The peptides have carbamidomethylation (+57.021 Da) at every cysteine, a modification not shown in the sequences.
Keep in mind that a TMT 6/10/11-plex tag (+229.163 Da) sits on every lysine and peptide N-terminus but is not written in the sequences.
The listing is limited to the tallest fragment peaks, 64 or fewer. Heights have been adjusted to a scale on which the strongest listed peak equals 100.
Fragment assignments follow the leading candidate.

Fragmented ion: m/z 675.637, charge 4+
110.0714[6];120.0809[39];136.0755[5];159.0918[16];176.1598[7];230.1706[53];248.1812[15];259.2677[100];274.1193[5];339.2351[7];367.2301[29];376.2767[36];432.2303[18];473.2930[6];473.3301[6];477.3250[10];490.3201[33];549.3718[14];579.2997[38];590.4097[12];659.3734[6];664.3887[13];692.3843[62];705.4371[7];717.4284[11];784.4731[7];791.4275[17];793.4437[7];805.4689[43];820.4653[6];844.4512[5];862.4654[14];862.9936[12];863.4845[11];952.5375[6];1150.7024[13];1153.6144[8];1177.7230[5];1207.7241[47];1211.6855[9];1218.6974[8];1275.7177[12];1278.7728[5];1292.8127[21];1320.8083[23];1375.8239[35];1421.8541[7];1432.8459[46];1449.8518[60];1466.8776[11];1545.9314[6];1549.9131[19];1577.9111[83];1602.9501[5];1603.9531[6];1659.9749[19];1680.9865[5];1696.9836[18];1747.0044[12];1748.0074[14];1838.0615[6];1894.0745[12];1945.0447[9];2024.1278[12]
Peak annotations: {"110.07": "H immonium", "120.08": "F immonium", "159.09": "W immonium", "230.17": "intact tag", "339.24": "a1", "367.23": "b1", "376.28": "y1", "473.29": "y2-17", "490.32": "y2", "549.37": "a3", "659.37": "y3-17", "791.43": "y4", "793.44": "b5", "844.45": "y5-18", "862.47": "y5", "862.99": "b11^2", "1150.70": "b6", "1153.61": "b16-18^2", "1207.72": "b7", "1292.81": "a8", "1320.81": "b8", "1421.85": "a9", "1449.85": "b9", "1549.91": "a10", "1577.91": "b10", "1838.06": "b12", "2024.13": "b14"}
Peptide matches:
  HPLTDKGIEQFLADWNK, good
Chemical formula: C116[13C]12H198N27[15N]3O33; Theoretical neutral mass: 2698.5051 Da; Share of listed intensity explained: 49%; Bond coverage: 13 of 16; Source protein: Transaldolase (tal, P19669); Observed mass: 2698.519 Da; Residues whose order the peaks leave open: P2-D5
Further peaks fit a co-eluting peptide: SDFIIFSGGLGPTKDDLTK, 4+, precursor 675.39. Ions: b2 432.23, y2 477.33, b3 579.30, y3 590.41, b4 692.38, y4 705.44, b5 805.47, y5 820.47, b6 952.54, y6 1177.72, y7 1278.77, y8 1375.82, y9 1432.85, y10 1545.93, y11 1602.95, y12 1659.97, y13 1747.00, y14 1894.07

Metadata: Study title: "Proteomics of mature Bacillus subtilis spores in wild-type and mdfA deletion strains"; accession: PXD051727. The sample comes from Bacillus subtilis PY79. Conditions of this sample: strain: PY79; material: mature spores; extract: high pH reversed-phase peptide fraction; fraction: 6. Protease: trypsin. Measured on Orbitrap Fusion.